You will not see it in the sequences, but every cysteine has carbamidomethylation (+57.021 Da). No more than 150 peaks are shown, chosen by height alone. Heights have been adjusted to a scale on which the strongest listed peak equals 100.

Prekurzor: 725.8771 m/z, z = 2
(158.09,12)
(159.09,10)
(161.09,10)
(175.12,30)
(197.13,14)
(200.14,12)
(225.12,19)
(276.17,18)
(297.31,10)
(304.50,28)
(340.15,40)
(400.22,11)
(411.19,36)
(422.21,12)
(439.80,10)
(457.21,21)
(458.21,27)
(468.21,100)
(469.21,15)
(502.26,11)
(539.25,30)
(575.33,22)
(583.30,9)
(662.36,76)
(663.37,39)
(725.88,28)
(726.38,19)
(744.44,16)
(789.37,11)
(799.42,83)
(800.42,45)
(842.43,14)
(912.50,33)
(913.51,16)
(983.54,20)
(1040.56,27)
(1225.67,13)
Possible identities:
- (-17.03)-QLDAGALHSWLTR: 0.99
Molecular formula: C65H99N19O19
Error: +2.2 ppm
Order not shown by the fragments: Q1-L2, W10-L11
What each peak is: b5 (468.21), y6 (799.42), y5 (662.36), y6 M+1 (800.42), b3 (340.15), y5 M+1 (663.37), b4 (411.19), y7 (912.50), b6 (539.25), y1 (175.12), precursor++ (725.88), y9 (1040.56), y4 (575.33), y8 (983.54), b2 (225.12), precursor++ M+1 (726.38), y2 (276.17), b5 M+1 (469.21), a2 (197.13), y1-NH3 (158.09), y6++ (400.22), imm(W) (159.09)

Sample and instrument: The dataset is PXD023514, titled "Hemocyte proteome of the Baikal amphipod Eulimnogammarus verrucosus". The sample: organism: Eulimnogammarus verrucosus; material: hemocytes. Proteins were subjected to digestion with trypsin. Run on Q Exactive.